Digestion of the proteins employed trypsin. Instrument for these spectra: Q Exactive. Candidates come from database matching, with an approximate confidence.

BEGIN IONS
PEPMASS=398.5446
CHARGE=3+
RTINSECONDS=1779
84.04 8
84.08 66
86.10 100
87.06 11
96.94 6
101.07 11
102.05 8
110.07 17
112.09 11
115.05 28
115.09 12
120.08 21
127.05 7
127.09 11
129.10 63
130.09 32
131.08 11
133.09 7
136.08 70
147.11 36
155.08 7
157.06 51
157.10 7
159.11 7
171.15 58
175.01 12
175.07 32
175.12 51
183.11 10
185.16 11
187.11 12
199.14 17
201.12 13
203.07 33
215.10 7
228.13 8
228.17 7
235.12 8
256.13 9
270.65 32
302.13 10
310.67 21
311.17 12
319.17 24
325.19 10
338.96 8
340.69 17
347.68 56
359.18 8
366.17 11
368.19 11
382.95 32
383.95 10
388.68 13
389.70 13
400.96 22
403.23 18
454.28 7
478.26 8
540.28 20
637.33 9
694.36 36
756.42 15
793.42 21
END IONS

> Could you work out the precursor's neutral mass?
It comes to 1192.612 Da, via (m/z − 1.00728) × 3.

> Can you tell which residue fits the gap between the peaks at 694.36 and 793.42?
The two peaks differ by 99.06; this matches valine (V), residue mass 99.07.

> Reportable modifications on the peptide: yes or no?
Negative.

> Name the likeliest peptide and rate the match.
SDVVVGPHLDR
P(correct): 99%

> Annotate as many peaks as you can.
- y1 +R, 175.12
- y3 +LD, 403.23
- y4 +H, 540.28
- y4++, 270.65
- y5 +P, 637.33
- y5++, 319.17
- y6 +G, 694.36
- y6++, 347.68
- y7 +V, 793.42
- b2 +SD, 203.07
- b3 +V, 302.13
- a2, 175.07
- internal-HLD, 366.17
- L/I immonium, 86.10
- H immonium, 110.07
- R-NH3 immonium, 112.09

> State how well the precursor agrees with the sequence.
Theoretical m/z 398.5473; mass error -6.7 ppm.

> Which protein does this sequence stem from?
Uncharacterized protein (NITMOv2_0781, A0A0K2G9D2), residues 92 to 102.